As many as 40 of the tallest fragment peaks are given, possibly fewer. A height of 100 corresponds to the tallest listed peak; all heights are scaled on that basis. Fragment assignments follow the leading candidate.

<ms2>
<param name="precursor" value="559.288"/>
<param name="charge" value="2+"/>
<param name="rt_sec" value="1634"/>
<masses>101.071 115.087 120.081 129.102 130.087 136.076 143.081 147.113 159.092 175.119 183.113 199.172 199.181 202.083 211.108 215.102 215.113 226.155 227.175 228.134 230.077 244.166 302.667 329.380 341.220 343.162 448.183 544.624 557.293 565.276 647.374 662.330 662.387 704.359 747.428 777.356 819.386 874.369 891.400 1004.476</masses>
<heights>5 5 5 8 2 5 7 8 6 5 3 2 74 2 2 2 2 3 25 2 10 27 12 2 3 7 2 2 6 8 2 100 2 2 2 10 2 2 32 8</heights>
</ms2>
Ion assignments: 175.119: y1; 565.276: y5; 662.330: y6; 777.356: y7; 891.400: y8; 1004.476: y9; 227.175: b2; 341.220: b3; 874.369: y8-17; 199.181: a2; 202.083: internal ND-28; 228.134: internal LN; 230.077: internal ND; 343.162: internal LND
Proposed sequence: LLNDPSMTAR
ID confidence: very strong
Monoisotopic mass: 1116.5597 Da
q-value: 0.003
Precursor neutral mass: 1116.561 Da
Order not fixed by the main ion series: S6-A9

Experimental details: Experimental condition: organism: mouse gut metagenome; material: faeces. The protease here was trypsin. Data were collected with HCD fragmentation on Q Exactive HF.